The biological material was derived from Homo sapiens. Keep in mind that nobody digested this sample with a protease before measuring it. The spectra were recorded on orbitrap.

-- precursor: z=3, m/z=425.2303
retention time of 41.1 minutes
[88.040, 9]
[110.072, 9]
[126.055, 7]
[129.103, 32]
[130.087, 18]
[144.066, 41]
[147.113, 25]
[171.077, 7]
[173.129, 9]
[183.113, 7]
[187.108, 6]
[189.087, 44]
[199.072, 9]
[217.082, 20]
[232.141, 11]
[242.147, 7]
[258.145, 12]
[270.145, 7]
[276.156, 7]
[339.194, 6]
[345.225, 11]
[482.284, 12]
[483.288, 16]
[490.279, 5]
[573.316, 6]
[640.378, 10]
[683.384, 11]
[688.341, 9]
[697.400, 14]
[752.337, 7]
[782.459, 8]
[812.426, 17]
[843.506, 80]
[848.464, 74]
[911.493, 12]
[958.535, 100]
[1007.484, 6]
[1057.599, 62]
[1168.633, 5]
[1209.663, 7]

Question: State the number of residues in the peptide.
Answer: Residues: 11.

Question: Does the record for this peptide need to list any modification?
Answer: Modifications to report: none.

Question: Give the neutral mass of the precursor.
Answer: In daltons, 1272.669, from (m/z − 1.00728) × 3.

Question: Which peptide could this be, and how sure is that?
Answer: DTVDGQRILEK
Probability correct: 99%

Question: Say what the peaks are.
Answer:
| m/z | ion |
|---|---|
| 147.11 | y(1) |
| 276.16 | y(2) |
| 843.51 | y(7) |
| 958.54 | y(8) |
| 1057.60 | y(9) |
| 217.08 | b(2) |
| 129.10 | y(1)-H2O |
| 130.09 | y(1)-NH3 |
| 258.15 | y(2)-H2O |
| 199.07 | b(2)-H2O |
| 88.04 | a(1) |
| 189.09 | a(2) |

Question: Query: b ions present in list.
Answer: b2.